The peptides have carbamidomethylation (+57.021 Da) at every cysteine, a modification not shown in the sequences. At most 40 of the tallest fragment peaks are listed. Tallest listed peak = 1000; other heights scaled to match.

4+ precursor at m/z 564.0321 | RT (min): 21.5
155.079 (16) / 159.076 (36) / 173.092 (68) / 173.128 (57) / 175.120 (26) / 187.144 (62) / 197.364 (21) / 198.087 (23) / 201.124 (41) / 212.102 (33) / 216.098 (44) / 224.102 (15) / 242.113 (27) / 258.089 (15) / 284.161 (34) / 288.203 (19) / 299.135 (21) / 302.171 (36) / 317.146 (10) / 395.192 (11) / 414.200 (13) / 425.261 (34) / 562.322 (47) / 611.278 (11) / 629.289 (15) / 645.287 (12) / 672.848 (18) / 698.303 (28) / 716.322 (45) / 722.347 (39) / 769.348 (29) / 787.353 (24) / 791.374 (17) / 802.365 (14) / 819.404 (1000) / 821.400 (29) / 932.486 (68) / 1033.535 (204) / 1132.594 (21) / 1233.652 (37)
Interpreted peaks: [(175.12, "y1 +R"), (288.20, "y2 +I"), (425.26, "y3 +H"), (562.32, "y4 +H"), (722.35, "y5 +C"), (819.40, "y6 +P"), (932.49, "y7 +I"), (1033.54, "y8 +T"), (1132.59, "y9 +V"), (1233.65, "y10 +T"), (173.09, "b2 +AT"), (672.85, "y11-NH3++"), (212.10, "b3-H2O"), (414.20, "b5-H2O"), (629.29, "b8-H2O"), (716.32, "b9-H2O"), (787.35, "b10-H2O"), (159.08, "int(TG)"), (173.13, "int(TV-CO)"), (198.09, "int(SQ-H2O)"), (201.12, "int(TV)"), (216.10, "int(SQ)"), (258.09, "int(PC)"), (284.16, "int(TVT-H2O)"), (299.14, "int(SQT-H2O)"), (302.17, "int(TVT)"), (317.15, "int(SQT)")]
Suggested sequence: ATGTTGTGSASQTVTIPCHHIR [0.99]
Precursor mass error: +1.1 ppm; Intensity explained: 88%; Backbone bonds with an ion: 11 of 21; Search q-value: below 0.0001; Source protein: Translation elongation factor IF5A C-terminal domain-containing protein (SMACR_01601, A0A8S8ZZ67); Residues: 20-41; Order not fixed by the main ion series: A1-T2, G3-Q12

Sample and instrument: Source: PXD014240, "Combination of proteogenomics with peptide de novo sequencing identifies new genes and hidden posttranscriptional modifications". The sample was prepared from Sordaria macrospora. Recorded for this sample: strain: R19027 (wild type); genotype: wild type; genome: PRJNA391581; material: mycelium; time: 7 days; medium: BMM liquid medium; method: trypsin digestion, pH 8. The protease here was trypsin.